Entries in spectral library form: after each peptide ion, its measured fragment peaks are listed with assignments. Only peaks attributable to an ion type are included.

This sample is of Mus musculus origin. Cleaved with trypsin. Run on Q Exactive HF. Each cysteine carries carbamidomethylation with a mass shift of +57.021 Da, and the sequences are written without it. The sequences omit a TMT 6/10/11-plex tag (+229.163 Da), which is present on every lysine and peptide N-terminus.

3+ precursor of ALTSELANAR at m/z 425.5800
#1 731.41 | 9 b5
#2 602.37 | 9 b4
#3 584.36 | 4 b4-H2O
#4 544.33 | 13 y5
#5 515.34 | 12 b3
#6 497.33 | 7 b3-H2O
#7 431.24 | 23 y4
#8 414.29 | 86 b2
#9 386.30 | 11 a2
#10 360.20 | 7 y3
#11 301.21 | 37 b1
#12 273.21 | 11 a1
#13 230.17 | 100 cleaved tag
#14 229.13 | 4 y2-NH3
#15 175.12 | 28 y1
#16 158.09 | 13 y1-NH3
#17 112.09 | 7 Imm-R-NH3
#18 102.06 | 14 Imm-E
Confidence: 90%

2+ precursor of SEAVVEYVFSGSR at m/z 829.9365
#1 1342.67 | 7 y12
#2 1213.63 | 15 y11
#3 1142.59 | 9 y10
#4 1106.60 | 7 b8
#5 1043.52 | 15 y9
#6 1007.53 | 25 b7
#7 979.54 | 5 a7
#8 944.45 | 9 y8
#9 844.46 | 64 b6
#10 820.93 | 5 p-H2O^2
#11 815.41 | 24 y7
#12 715.42 | 30 b5
#13 652.34 | 8 y6
#14 616.35 | 53 b4
#15 588.36 | 11 a4
#16 553.27 | 7 y5
#17 536.24 | 6 y5-NH3
#18 517.28 | 48 b3
#19 489.29 | 10 a3
#20 446.25 | 35 b2
#21 418.25 | 16 a2
#22 406.21 | 7 y4
#23 392.18 | 9 int(VEY)
#24 389.18 | 7 y4-NH3
#25 319.17 | 6 y3
#26 317.20 | 18 b1
#27 302.15 | 6 y3-NH3
#28 293.11 | 5 int(EY)
#29 289.21 | 12 a1
#30 245.12 | 5 y2-NH3
#31 230.17 | 100 cleaved tag
#32 229.12 | 13 int(VE)
#33 175.12 | 30 y1
#34 158.09 | 13 y1-NH3
#35 136.08 | 35 Imm-Y
#36 120.08 | 31 Imm-F
#37 112.09 | 8 Imm-R-NH3
#38 102.06 | 8 Imm-E
Confidence: 99%